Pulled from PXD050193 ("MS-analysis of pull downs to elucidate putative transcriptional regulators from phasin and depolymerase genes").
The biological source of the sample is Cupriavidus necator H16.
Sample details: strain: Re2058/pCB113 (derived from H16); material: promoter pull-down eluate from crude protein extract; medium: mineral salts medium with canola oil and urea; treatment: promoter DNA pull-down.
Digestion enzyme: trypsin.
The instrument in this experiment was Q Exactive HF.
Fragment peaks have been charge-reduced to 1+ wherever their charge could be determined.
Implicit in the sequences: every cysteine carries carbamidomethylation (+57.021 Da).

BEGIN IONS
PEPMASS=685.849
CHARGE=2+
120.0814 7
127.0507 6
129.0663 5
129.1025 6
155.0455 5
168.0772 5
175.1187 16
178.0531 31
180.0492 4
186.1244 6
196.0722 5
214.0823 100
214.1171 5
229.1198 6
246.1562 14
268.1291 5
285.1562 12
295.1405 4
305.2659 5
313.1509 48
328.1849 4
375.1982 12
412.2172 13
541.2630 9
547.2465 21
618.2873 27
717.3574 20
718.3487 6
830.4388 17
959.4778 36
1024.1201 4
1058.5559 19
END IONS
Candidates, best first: {"[+42.0106]-GNVVELVAGDEAR": "85%"}
Mods: acetylation on the N-terminus
Monoisotopic mass: 1369.6838 Da
Backbone bonds with an ion: 10 of 12
Protein: DUF5666 domain-containing protein (H16_A0496, Q0KEC5)
Position in protein: 61-73
Species: Cupriavidus necator
Precursor neutral mass: 1369.683 Da
Stretches of unproven order: G1-N2, G9-D10
Marked peaks: 129.07 (internal AG), 175.12 (y1), 186.12 (internal NV-CO), 196.07 (b2-H2O), 214.08 (b2), 214.12 (internal NV), 229.12 (internal VE), 246.16 (y2), 285.16 (a3), 295.14 (b3-H2O), 313.15 (b3), 328.18 (internal VVE), 375.20 (y3), 412.22 (b4), 541.26 (b5), 547.25 (y5), 618.29 (y6), 717.36 (y7), 830.44 (y8), 959.48 (y9), 1058.56 (y10)